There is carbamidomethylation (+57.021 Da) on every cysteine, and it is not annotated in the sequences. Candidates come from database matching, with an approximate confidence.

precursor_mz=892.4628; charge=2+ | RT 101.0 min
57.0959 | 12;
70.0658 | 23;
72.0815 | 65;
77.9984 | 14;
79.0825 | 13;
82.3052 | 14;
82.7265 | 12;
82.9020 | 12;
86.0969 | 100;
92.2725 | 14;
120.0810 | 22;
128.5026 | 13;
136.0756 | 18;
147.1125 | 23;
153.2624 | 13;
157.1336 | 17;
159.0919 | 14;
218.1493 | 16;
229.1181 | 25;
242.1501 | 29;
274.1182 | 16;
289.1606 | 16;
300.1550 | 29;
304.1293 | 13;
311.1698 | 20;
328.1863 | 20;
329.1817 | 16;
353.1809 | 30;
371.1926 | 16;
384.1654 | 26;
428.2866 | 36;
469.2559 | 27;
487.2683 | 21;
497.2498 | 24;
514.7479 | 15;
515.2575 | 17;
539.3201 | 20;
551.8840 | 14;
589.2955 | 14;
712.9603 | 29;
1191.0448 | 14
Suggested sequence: AGISWPAQELTSDPIAK
Match confidence: high
Other contenders: -
Modifications: none
Elemental formula: C80H126N20O26
Theoretical neutral mass: 1782.9152 Da
Matched intensity: 43%
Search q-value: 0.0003
Protein's organism: Cryptococcus neoformans
Precursor neutral mass: 1782.911 Da
Residues whose order the peaks leave open: A1-I3, P6-Q8, E9-D13, P14-I15
Annotated peaks:
- 70.0658: immonium P
- 86.0969: immonium L/I
- 147.1125: y1
- 159.0919: immonium W
- 218.1493: y2
- 242.1501: b3
- 311.1698: b4-H2O
- 329.1817: b4
- 353.1809: int(QEL-H2O)
- 371.1926: int(QEL)
- 428.2866: y4
- 487.2683: y9²⁺
- 497.2498: b5-H2O
- 515.2575: b5

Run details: The sample was prepared from Cryptococcus neoformans VNI. Experimental condition: strain: clinical isolate 2807 (VNI); material: cytoplasmic protein extract of yeast cells; medium: minimal medium. Proteolysis: trypsin. Instrument = Q Exactive HF.